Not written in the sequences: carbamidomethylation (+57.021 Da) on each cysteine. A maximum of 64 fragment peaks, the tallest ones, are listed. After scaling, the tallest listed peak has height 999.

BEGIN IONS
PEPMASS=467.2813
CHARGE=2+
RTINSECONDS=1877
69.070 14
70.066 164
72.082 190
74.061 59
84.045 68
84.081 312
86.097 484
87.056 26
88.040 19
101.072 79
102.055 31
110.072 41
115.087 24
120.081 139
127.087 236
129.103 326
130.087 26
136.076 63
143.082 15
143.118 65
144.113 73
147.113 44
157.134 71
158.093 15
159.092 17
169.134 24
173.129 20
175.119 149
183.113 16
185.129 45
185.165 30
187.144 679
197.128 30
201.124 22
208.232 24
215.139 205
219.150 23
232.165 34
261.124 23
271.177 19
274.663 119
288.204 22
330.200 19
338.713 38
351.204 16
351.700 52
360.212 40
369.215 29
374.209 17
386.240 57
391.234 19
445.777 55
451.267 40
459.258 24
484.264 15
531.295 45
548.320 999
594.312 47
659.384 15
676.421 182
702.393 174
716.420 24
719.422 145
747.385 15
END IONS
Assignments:
175.119 y1 +R
288.204 y2 +L
451.267 y3 +Y
548.320 y4 +P
274.663 y4++
719.422 y5 +K(carb)
360.212 y5++
215.139 b2 +TL
386.240 b3 +K(carb)
158.093 y1-NH3
271.177 y2-NH3
531.295 y4-NH3
702.393 y5-NH3
351.700 y5-NH3++
197.128 b2-H2O
369.215 b3-NH3
74.061 a1
187.144 a2
261.124 internal PY
374.209 internal PYL
70.066 imm P
86.097 imm L/I
136.076 imm Y
Ranking:
1. TLK(carb)PYLR (90%)
Mods: carbamylation on K3 | Formula: C43H72N12O11 | Intensity explained: 59% | Cleavages seen: 5 of 6 | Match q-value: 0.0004 | Measured neutral mass: 932.548 Da | Residues the ladder does not order: T1-L2

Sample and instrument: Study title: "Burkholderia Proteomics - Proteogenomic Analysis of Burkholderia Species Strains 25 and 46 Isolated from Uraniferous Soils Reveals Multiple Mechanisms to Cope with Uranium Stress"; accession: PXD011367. Sample organism: Burkholderia sp. H5.7(2011). The sample: strain: SRS-46; genome: SAMN08567954; material: cells; treatment: uranyl nitrate; dose: 1000 µM uranium; time: 1 day; medium: 4 M medium with 0.04% yeast extract. The proteins had been digested by trypsin. Instrument of acquisition: Q Exactive.